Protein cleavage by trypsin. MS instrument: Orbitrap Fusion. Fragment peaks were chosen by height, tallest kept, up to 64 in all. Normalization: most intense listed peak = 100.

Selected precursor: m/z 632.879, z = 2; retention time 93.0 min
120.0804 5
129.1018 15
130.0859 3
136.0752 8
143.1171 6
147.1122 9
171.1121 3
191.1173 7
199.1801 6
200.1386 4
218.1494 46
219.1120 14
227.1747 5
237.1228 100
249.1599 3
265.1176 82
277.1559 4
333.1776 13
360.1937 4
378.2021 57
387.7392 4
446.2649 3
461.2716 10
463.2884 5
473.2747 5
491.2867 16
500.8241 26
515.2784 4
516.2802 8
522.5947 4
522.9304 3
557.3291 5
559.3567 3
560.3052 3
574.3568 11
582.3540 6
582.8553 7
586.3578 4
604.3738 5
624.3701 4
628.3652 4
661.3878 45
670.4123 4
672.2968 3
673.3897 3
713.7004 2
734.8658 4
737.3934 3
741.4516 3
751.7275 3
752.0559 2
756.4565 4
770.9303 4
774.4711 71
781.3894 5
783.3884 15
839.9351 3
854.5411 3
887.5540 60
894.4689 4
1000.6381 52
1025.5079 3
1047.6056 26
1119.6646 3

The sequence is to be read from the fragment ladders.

The precursor has m/z 632.879 and charge 2+, which gives a neutral mass of 1263.743 Da.

In the y series, reading runs from the C-terminus and begins at water plus a proton (19.018):
y1 147.1122: +128.0944 = K
y2 218.1494: +71.0372 = A
y3 333.1776: +115.0282 = D
y4 461.2716: +128.0940 = K
y5 574.3568: +113.0852 = L/I
y6 661.3878: +87.0310 = S
y7 774.4711: +113.0833 = L/I
y8 887.5540: +113.0829 = L/I
y9 1000.6381: +113.0841 = L/I
What remains between the final y ion and the whole peptide (MH+)? 264.11 = tentatively T + Y, order unknown

b ladder from the N-terminus, baseline proton = 1.007:
b2 265.1176: +264.1103 = tentatively T + Y, order unknown
b3 378.2021: +113.0845 = L/I
b4 491.2867: +113.0846 = L/I
b5 604.3738: +113.0871 = L/I
b? 1047.6056: +443.2318 = a stretch of undetermined residues
Beyond the last b ion, up to the whole peptide (MH+, less water): 199.13 = tentatively A + K, order unknown

Partial sequence: {264.1103}LLLSLKDAK. Each L may be isoleucine.

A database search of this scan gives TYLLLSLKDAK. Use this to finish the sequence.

264.1103: TY, 264.111 by calculation
Peptide mass: 1263.744 Da (calculated).

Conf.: 99%
Fragment annotation:
147.11 → y1 +K
218.15 → y2 +A
333.18 → y3 +D
461.27 → y4 +K
574.36 → y5 +L
661.39 → y6 +S
774.47 → y7 +L
387.74 → y7 2+
887.55 → y8 +L
1000.64 → y9 +L
500.82 → y9 2+
582.35 → y10 2+ +Y
265.12 → b2 +TY
378.20 → b3 +L
491.29 → b4 +L
604.37 → b5 +L
1047.61 → b9
129.10 → y1-H2O
130.09 → y1-NH3
200.14 → y2-H2O
557.33 → y5-NH3
756.46 → y7-H2O
360.19 → b3-H2O
473.27 → b4-H2O
586.36 → b5-H2O
673.39 → b6-H2O
237.12 → a2
463.29 → a4
624.37 → p-NH3 2+
199.18 → LL-CO internal
227.17 → LL internal
249.16 → YL-CO internal
277.16 → YL internal
136.08 → imm Y
582.86 → y10 2+ isotope